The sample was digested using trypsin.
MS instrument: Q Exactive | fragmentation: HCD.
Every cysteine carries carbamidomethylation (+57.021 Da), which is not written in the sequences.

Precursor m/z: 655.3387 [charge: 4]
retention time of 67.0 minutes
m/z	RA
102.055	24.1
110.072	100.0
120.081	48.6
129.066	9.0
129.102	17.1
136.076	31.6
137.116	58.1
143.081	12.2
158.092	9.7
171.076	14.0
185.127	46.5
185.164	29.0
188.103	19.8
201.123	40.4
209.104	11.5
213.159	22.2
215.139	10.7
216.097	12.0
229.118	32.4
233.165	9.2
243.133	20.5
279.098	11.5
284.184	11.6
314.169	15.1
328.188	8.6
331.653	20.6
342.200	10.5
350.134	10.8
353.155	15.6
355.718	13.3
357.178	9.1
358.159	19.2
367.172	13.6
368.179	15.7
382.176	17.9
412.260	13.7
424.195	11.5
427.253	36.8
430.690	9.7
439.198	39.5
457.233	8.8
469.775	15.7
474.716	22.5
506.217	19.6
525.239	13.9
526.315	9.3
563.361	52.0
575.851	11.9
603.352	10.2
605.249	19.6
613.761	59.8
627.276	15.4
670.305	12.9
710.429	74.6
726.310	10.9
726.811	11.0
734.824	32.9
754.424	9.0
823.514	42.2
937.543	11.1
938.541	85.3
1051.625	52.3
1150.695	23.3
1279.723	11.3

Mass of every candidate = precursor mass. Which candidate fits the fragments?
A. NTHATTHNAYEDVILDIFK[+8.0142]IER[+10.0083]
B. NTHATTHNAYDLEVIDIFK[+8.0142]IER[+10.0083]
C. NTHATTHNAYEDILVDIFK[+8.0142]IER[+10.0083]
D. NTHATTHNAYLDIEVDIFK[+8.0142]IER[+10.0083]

It is B, NTHATTHNAYDLEVIDIFK[+8.0142]IER[+10.0083]. The b and y ions that match come to 20 for A, 26 for B, 21 for C and 20 for D.

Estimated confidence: 99%
Interpreted peaks: 110.072 immonium H, 938.541 y7, 710.429 y5, 613.761 b11^2+, 1051.625 y8, 563.361 y4, 120.081 immonium F, 185.127 y1, 823.514 y6, 201.123 internal DL-28, 439.198 b8^2+, 427.253 y3, 734.824 b13^2+, 229.118 internal DL, 136.076 immonium Y, 185.164 internal VI-28, 102.055 immonium E, 1150.695 y9, 474.716 b9^2+, 213.159 internal VI, 243.133 internal LE, 188.103 a2, 605.249 b11-17^2+, 358.159 internal DLE, 382.176 b7^2+, 469.775 y7^2+, 353.155 b3, 314.169 y2, 525.239 b5, 412.260 y6^2+, 355.718 y5^2+, 670.305 b12^2+, 216.097 b2, 575.851 y9^2+, 284.184 internal FK[+8.0142], 424.195 b4, 209.104 internal HA, 279.098 internal YD, 1279.723 y10, 726.811 b13-17^2+ 13C, 726.310 b13-17^2+, 350.134 internal AYD, 215.139 internal LE-28, 342.200 internal LEV, 430.690 b8-17^2+, 526.315 y8^2+, 754.424 y12^2+, 328.188 internal VID